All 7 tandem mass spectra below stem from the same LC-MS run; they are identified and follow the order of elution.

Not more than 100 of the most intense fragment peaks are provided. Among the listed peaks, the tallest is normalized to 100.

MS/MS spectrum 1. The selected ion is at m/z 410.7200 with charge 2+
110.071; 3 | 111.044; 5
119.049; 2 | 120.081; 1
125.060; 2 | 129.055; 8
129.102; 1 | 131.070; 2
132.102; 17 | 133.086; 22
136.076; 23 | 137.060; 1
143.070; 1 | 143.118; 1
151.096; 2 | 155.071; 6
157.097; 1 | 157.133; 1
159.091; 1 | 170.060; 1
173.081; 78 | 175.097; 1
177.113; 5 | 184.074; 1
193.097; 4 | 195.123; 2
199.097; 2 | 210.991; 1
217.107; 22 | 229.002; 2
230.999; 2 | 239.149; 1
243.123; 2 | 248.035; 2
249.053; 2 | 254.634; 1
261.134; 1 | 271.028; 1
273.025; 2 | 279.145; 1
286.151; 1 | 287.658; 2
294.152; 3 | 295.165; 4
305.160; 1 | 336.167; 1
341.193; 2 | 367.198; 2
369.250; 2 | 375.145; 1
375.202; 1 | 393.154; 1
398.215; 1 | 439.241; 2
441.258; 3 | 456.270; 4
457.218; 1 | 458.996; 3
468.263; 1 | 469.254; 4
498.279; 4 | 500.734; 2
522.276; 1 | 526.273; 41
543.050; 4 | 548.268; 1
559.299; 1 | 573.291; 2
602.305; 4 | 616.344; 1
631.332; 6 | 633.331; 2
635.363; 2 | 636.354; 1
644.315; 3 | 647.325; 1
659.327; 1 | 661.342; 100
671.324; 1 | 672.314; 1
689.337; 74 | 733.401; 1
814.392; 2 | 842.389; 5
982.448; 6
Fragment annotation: 132.102 [y(1)], 295.165 [y(2)], 733.401 [y(7)], 341.193 [b(3)], 398.215 [b(4)], 469.254 [b(5)], 526.273 [b(6)], 689.337 [b(7)], 254.634 [b(6)-H2O^2], 671.324 [b(7)-H2O], 672.314 [b(7)-NH3], 336.167 [b(7)-H2O^2], 157.097 [a(2)], 441.258 [a(5)], 498.279 [a(6)], 661.342 [a(7)], 439.241 [internal PRGAG], 602.305 [internal PRGAGY], 136.076 [immonium Y]
Candidate: SPRGAGYL [0.99]
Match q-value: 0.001
From protein: Serine/threonine-protein phosphatase 4 catalytic subunit (PPP4C, P60510)
Order not fixed by the main ion series: P2-R3

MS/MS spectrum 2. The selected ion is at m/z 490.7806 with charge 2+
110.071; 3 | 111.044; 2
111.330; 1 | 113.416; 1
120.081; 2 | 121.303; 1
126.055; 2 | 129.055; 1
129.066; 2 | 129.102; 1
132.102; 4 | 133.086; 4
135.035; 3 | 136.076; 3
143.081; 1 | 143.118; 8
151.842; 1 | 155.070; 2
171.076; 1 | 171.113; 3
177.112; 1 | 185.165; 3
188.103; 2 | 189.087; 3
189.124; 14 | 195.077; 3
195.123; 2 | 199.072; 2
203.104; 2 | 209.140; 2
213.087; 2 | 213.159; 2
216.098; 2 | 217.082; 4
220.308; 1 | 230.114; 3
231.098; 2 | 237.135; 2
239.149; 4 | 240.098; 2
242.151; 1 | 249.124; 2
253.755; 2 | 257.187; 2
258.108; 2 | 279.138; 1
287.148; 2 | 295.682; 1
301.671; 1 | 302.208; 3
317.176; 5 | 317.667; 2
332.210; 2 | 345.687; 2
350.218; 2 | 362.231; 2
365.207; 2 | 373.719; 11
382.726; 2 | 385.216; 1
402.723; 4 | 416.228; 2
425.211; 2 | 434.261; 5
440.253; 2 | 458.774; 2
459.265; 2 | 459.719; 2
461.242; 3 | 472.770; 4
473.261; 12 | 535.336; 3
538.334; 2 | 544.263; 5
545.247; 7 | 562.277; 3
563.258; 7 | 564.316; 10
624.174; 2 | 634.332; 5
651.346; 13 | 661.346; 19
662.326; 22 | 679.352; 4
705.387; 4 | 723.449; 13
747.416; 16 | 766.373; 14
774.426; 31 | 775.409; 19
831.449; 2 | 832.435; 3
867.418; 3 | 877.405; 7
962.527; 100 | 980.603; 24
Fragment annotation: 132.102 [y(1)], 189.124 [y(2)], 302.208 [y(3)], 538.334 [y(5)], 723.449 [y(7)], 362.231 [y(7)^2], 258.108 [b(2)], 679.352 [b(6)], 171.113 [y(2)-H2O], 240.098 [b(2)-H2O], 425.211 [b(4)-H2O], 562.277 [b(5)-H2O], 563.258 [b(5)-NH3], 661.346 [b(6)-H2O], 662.326 [b(6)-NH3], 774.426 [b(7)-H2O], 775.409 [b(7)-NH3], 831.449 [b(8)-H2O], 832.435 [b(8)-NH3], 416.228 [b(8)-H2O^2], 230.114 [a(2)], 350.218 [internal HVI], 110.071 [immonium H]
Candidate: QEGKHVIGL [0.99]
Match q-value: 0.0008
From protein: Transgelin (TAGLN, Q01995)
Order not fixed by the main ion series: Q1-E2, G3-K4, H5-V6

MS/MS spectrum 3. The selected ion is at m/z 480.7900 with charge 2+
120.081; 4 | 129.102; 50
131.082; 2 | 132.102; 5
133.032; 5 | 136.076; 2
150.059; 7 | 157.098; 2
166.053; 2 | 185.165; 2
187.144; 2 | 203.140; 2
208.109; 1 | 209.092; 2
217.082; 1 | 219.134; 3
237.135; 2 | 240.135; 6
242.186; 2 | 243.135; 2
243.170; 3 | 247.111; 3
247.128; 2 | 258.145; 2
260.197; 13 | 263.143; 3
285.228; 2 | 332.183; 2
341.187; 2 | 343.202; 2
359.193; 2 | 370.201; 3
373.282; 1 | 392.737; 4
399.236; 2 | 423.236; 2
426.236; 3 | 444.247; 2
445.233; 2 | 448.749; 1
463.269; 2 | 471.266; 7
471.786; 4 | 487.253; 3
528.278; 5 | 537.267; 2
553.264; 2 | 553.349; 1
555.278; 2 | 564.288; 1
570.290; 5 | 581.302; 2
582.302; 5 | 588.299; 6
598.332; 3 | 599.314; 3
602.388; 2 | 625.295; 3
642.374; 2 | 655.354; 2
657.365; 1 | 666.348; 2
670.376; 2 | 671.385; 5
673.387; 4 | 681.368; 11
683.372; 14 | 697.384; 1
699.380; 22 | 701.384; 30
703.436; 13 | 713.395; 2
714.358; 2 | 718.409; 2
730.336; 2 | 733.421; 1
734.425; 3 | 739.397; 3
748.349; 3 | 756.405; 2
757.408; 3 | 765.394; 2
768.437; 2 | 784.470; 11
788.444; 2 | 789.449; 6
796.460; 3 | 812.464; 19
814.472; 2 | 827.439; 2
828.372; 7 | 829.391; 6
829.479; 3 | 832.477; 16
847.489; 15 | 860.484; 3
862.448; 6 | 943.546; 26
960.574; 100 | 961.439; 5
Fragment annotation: 132.102 [y(1)], 260.197 [y(2)], 373.282 [y(3)], 602.388 [y(6)], 703.436 [y(7)], 832.477 [y(8)], 258.145 [b(2)], 359.193 [b(3)], 487.253 [b(5)], 588.299 [b(6)], 701.384 [b(7)], 829.479 [b(8)], 242.186 [y(2)-H2O], 243.170 [y(2)-NH3], 814.472 [y(8)-H2O], 240.135 [b(2)-H2O], 570.290 [b(6)-H2O], 683.372 [b(7)-H2O], 673.387 [a(7)], 471.786 [prec-H2O^2], 960.574 [prec]
Candidate: KETGATIKL [0.99]
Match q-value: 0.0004
Order not fixed by the main ion series: G4-A5

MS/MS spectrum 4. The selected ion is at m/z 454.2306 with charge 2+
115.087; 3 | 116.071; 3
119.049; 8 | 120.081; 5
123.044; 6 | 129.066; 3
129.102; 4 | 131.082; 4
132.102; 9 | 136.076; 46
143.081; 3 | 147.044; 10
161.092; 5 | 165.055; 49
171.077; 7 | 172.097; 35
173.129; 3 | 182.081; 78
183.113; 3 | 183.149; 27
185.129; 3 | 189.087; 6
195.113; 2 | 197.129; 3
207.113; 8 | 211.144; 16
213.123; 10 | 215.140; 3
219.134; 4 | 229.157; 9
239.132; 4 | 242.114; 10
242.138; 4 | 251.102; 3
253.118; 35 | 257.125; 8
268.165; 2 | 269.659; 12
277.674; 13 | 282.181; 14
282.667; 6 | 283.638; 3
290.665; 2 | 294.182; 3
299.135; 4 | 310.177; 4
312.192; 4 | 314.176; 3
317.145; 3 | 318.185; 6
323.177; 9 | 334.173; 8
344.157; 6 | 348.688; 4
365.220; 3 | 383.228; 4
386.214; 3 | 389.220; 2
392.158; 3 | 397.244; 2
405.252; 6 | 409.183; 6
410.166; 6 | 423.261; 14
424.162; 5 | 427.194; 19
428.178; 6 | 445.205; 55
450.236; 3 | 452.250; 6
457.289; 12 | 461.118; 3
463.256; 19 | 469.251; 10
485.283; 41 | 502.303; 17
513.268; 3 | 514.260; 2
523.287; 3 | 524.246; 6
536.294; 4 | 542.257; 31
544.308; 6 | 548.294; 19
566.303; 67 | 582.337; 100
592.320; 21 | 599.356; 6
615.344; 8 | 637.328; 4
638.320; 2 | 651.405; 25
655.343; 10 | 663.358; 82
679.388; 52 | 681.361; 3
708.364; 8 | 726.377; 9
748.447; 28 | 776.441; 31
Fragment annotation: 182.081 [y(1)], 253.118 [y(2)], 463.256 [y(4)], 189.087 [b(2)], 317.145 [b(4)], 445.205 [b(5)], 542.257 [b(6)], 655.343 [b(7)], 726.377 [b(8)], 171.077 [b(2)-H2O], 242.114 [b(3)-H2O], 299.135 [b(4)-H2O], 427.194 [b(5)-H2O], 428.178 [b(5)-NH3], 524.246 [b(6)-H2O], 637.328 [b(7)-H2O], 638.320 [b(7)-NH3], 708.364 [b(8)-H2O], 161.092 [a(2)], 514.260 [a(6)], 257.125 [internal AGQ], 282.181 [internal PLA], 344.157 [internal SAGQ], 136.076 [immonium Y]
Candidate: TSAGQPLAY [0.99]
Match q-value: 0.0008
From protein: Protein EVI2B (EVI2B, P34910)
Order not fixed by the main ion series: T1-S2, A3-G4

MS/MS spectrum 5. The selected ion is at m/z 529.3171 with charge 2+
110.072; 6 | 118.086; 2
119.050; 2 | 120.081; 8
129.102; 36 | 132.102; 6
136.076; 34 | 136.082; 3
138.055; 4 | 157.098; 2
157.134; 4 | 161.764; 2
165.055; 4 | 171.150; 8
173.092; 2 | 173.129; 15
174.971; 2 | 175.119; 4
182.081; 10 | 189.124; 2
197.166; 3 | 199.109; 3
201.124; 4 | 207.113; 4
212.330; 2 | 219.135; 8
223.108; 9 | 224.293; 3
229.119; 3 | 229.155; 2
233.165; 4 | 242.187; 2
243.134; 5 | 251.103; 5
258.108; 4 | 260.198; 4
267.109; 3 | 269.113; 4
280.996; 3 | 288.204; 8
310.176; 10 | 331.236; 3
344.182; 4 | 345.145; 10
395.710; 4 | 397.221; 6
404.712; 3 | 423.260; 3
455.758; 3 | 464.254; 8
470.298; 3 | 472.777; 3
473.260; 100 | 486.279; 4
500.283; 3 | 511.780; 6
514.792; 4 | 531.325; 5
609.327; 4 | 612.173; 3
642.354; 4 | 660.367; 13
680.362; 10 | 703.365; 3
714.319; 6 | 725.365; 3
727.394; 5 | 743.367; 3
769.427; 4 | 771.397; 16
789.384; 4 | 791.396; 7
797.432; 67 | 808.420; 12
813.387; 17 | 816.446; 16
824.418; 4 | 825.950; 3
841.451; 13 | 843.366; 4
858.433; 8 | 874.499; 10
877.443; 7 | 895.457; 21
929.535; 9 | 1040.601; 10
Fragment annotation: 132.102 [y(1)], 260.198 [y(2)], 331.236 [y(3)], 703.365 [y(6)], 816.446 [y(7)], 929.535 [y(8)], 242.187 [b(2)], 470.298 [b(4)]
Candidate: KLLDQEAKL [0.90]
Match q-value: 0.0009
From protein: Golgin subfamily A member 4 (GOLGA4, Q13439)
Order not fixed by the main ion series: Q5-E6
Likely co-fragmented peptide: YSQADALKY (2+), giving 182.081 [y(1)], 251.103 [b(2)], 310.176 [y(2)], 423.260 [y(3)], 609.327 [y(5)], 680.362 [y(6)], 808.420 [y(7)], 877.443 [b(8)], 895.457 [y(8)]

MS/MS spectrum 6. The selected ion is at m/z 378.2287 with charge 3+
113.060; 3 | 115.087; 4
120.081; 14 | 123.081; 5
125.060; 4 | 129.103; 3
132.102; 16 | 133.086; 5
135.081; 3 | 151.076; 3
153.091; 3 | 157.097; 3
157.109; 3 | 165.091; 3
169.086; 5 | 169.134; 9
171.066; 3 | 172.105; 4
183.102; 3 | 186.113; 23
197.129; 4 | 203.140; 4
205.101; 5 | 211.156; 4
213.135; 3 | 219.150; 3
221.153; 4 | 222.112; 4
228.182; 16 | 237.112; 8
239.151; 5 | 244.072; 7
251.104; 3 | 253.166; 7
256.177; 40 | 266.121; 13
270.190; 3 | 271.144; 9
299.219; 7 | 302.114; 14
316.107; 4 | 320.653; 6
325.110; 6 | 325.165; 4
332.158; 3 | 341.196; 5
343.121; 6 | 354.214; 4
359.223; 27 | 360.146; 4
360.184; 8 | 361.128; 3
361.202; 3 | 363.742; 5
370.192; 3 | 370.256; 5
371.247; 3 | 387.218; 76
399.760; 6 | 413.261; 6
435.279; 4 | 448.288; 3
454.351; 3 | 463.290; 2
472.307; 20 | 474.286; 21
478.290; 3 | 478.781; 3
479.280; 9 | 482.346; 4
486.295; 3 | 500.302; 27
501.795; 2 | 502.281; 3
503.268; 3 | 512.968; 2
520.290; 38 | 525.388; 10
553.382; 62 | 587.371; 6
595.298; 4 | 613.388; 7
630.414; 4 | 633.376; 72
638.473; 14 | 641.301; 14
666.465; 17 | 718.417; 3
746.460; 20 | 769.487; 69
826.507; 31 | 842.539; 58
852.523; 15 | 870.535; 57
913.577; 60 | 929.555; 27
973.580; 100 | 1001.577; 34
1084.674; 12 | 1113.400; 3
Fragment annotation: 132.102 [y(1)], 520.290 [y(4)], 633.376 [y(5)], 746.460 [y(6)], 256.177 [b(2)], 387.218 [b(3)], 500.302 [b(4)], 613.388 [b(5)], 769.487 [b(6)], 870.535 [b(7)], 1001.577 [b(8)], 502.281 [y(4)-H2O], 503.268 [y(4)-NH3], 239.151 [b(2)-NH3], 120.081 [b(2)-NH3^2], 370.192 [b(3)-NH3], 852.523 [b(7)-H2O], 228.182 [a(2)], 359.223 [a(3)], 472.307 [a(4)], 842.539 [a(7)], 973.580 [a(8)], 270.190 [internal IR]
Candidate: RVMIIRTML [0.99]
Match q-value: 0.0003
From protein: RuvB-like 1 (RUVBL1, Q9Y265)
Order not fixed by the main ion series: R1-V2

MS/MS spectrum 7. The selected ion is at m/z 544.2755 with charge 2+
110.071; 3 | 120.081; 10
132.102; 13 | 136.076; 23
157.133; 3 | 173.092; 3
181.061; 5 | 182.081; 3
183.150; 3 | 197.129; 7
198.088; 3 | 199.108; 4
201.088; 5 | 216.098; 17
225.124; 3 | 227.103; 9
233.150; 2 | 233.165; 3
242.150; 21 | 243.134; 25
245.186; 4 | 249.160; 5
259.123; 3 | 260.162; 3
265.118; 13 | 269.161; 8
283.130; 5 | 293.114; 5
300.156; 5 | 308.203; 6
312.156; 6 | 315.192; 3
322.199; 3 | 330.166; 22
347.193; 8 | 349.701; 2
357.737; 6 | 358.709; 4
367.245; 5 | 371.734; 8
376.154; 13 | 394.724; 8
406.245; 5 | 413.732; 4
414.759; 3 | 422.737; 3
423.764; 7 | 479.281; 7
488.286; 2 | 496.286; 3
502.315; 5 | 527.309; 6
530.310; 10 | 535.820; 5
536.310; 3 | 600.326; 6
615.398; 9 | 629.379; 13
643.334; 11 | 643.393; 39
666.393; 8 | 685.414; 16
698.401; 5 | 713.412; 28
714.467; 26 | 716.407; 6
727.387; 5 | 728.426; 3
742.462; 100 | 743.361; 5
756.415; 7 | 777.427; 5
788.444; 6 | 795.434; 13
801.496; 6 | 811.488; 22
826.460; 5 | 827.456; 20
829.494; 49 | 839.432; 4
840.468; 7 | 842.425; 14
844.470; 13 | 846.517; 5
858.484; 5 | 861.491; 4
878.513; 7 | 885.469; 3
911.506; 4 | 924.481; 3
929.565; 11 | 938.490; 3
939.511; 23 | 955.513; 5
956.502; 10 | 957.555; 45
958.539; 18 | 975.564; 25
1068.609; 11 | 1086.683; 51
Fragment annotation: 132.102 [y(1)], 269.161 [y(2)], 496.286 [y(4)], 666.393 [y(6)], 795.434 [y(7)], 924.481 [y(8)], 293.114 [b(2)], 777.427 [y(7)-H2O], 265.118 [a(2)], 110.071 [immonium H], 136.076 [immonium Y]
Candidate: YEEGINIHL [0.90]
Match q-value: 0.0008
From protein: Cleavage stimulation factor subunit 3 (CSTF3, Q12996)
Order not fixed by the main ion series: G4-I5, N6-I7
Likely co-fragmented peptide: IPRYIVSQL (2+), giving 260.162 [y(2)], 347.193 [y(3)], 367.245 [b(3)], 530.310 [b(4)], 643.393 [b(5)], 742.462 [b(6)], 829.494 [b(7)], 878.513 [y(7)], 957.555 [b(8)], 975.564 [y(8)]

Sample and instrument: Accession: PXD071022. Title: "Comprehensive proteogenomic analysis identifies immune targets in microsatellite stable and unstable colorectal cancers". Organism of origin: Homo sapiens. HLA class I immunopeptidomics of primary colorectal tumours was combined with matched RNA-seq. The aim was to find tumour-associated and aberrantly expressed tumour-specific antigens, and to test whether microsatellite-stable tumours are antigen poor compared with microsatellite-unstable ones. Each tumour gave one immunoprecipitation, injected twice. Protease digestion: not performed. Data were collected on Orbitrap Ascend.